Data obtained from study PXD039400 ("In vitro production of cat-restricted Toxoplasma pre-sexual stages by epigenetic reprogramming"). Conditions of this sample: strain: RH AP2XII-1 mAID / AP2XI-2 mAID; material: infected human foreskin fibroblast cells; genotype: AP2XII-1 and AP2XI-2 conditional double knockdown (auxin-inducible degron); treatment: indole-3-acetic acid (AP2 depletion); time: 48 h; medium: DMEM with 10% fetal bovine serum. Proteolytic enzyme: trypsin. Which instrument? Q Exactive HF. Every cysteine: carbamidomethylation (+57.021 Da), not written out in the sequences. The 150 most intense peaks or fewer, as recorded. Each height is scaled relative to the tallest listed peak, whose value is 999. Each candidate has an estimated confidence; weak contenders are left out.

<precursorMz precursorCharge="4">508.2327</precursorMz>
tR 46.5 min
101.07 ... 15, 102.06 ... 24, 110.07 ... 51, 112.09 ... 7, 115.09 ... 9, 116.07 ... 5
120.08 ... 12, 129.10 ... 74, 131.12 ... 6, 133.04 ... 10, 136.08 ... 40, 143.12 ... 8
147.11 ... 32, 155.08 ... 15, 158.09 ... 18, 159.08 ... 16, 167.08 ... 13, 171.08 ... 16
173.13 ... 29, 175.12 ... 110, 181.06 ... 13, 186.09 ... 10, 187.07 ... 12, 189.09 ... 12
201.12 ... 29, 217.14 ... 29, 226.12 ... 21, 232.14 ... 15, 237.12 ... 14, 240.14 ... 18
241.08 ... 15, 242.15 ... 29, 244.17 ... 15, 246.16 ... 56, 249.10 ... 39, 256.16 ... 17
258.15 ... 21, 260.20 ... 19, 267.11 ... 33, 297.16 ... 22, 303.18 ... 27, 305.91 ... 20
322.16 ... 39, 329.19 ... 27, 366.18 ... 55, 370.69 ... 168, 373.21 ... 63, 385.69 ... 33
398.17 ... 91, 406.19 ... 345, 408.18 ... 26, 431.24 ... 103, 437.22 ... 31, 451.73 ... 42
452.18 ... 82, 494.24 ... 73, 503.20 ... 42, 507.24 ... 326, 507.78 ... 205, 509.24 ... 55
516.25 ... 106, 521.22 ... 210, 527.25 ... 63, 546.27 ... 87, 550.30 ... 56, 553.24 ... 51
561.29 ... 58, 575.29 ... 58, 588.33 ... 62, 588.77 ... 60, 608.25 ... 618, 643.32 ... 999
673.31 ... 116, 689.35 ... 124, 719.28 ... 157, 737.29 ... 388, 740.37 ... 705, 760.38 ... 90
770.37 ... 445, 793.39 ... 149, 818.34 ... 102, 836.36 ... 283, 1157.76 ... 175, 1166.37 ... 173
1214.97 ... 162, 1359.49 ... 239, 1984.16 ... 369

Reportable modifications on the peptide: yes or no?
Negative.

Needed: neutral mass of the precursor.
Mass (neutral) 2028.902 Da, computed as (m/z − 1.00728) × 4.

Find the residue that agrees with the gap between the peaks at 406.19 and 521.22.
For a gap of 115.03, the match is aspartate (D), with residue mass 115.03.

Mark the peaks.
175.12 = y(1) +R, 246.16 = y(2) +A, 406.19 = y(3) +C, 521.22 = y(4) +D, 608.25 = y(5) +S, 737.29 = y(6) +E, 836.36 = y(7) +V, 240.14 = b(4)++, 550.30 = b(5) +A, 793.39 = b(8) +GAD, 516.25 = b(10)++ +HT, 158.09 = y(1)-NH3, 719.28 = y(6)-H2O, 588.77 = b(11)-H2O++, 366.18 = internal-VEH, 437.22 = internal-VEHA, 102.06 = imm(E), 110.07 = imm(H), 112.09 = imm(R-NH3), 133.04 = imm(C(cam)), 136.08 = imm(Y)

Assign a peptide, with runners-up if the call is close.
LVEHAGADHTYVESDCAR
Probability correct: 99%

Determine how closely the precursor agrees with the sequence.
Referenced to the computed m/z of 508.2313, the error is +2.8 ppm.